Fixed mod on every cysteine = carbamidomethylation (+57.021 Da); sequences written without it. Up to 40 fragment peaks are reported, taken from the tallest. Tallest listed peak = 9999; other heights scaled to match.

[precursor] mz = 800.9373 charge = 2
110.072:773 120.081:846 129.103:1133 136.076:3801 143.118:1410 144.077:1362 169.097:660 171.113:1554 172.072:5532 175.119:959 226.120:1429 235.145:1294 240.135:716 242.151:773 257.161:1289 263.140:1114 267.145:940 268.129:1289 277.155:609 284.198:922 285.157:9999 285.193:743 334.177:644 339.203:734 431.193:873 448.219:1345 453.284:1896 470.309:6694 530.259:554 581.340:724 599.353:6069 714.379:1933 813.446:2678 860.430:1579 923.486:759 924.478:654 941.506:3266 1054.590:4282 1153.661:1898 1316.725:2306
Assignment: NGIYVIQVDEPALR[Methyl]
ID confidence: weak, 40%
Other candidates: NGIYVIQVDE[Methyl]PALR [very weak, 5%]
Positional isomers that this scan does not fully resolve.
Neutral mass: 1599.860 Da
Identified fragments (first sequence):
m/z 470.31: y(4)
m/z 599.35: y(5)
m/z 714.38: y(6)
m/z 813.45: y(7)
m/z 941.51: y(8)
m/z 1054.59: y(9)
m/z 1153.66: y(10)
m/z 1316.73: y(11)
m/z 172.07: b(2)
m/z 285.16: b(3)
m/z 448.22: b(4)
m/z 285.19: y(2)-NH3
m/z 453.28: y(4)-NH3
m/z 581.34: y(5)-H2O
m/z 924.48: y(8)-NH3
m/z 267.15: b(3)-H2O
m/z 268.13: b(3)-NH3
m/z 431.19: b(4)-NH3
m/z 530.26: b(5)-NH3
m/z 144.08: a(2)
m/z 257.16: a(3)
m/z 143.12: internal GI-CO
m/z 169.10: internal PA
m/z 171.11: internal GI
m/z 235.15: internal YV-CO
m/z 242.15: internal IQ
m/z 263.14: internal YV
m/z 277.16: internal IY
m/z 334.18: internal GIY
m/z 136.08: immonium Y

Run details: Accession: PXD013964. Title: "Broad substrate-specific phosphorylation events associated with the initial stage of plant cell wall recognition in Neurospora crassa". Species: Neurospora crassa. Recorded for this sample: strain: FGSC 2489; genotype: wild type; medium: Vogel's salts, pre-grown on 2% sucrose; treatment: cellobiose; dose: 0.5%; time: 2 minute. The sample was digested using trypsin. MS/MS acquired on Q Exactive.